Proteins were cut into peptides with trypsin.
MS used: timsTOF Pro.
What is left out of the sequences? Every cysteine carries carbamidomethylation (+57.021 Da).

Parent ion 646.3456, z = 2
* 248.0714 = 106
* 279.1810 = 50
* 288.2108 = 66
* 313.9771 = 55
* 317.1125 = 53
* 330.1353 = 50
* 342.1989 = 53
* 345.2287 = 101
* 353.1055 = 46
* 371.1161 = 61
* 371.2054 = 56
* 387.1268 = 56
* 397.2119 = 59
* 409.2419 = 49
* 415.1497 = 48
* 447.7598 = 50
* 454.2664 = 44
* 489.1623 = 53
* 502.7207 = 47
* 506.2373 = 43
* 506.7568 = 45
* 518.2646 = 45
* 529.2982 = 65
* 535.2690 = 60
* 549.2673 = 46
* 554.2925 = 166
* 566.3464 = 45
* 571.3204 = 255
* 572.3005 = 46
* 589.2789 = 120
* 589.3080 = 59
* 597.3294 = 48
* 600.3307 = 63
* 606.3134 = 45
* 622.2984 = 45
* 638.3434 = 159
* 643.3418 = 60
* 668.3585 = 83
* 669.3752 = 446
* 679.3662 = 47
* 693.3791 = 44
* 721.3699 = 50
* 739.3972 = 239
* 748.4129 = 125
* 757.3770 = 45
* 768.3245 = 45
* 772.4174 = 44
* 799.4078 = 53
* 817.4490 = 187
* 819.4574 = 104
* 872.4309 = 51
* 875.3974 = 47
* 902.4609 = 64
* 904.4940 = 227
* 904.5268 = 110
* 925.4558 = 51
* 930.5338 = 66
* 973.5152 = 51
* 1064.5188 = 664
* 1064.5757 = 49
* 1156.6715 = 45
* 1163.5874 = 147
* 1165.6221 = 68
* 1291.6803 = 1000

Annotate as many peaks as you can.
345.2287 -> y3, 571.3204 -> y5, 817.4490 -> y7, 904.4940 -> y8, 1064.5188 -> y9, 1163.5874 -> y10, 622.2984 -> b5, 721.3699 -> b6, 554.2925 -> y5-NH3, 693.3791 -> a6, 1291.6803 -> precursor

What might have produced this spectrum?
KVCSFVPEAVR
Certainty: 0.99
Not ruled out: none

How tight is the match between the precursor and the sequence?
Taking 646.3450 as the calculated m/z, the error equals +0.9 ppm.

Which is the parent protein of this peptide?
Prosaposin isoform X1 (LOC106589952, A0A1S3Q7D0, Salmo salar), residues 451 to 461; the same sequence is also encoded elsewhere (other genes: 4).

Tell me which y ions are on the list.
y3, y5, y7, y8, y9 and y10.

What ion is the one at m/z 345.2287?
The annotation at m/z 345.2287 is y3, which stands for the last 3 residues (AVR), charge 1+.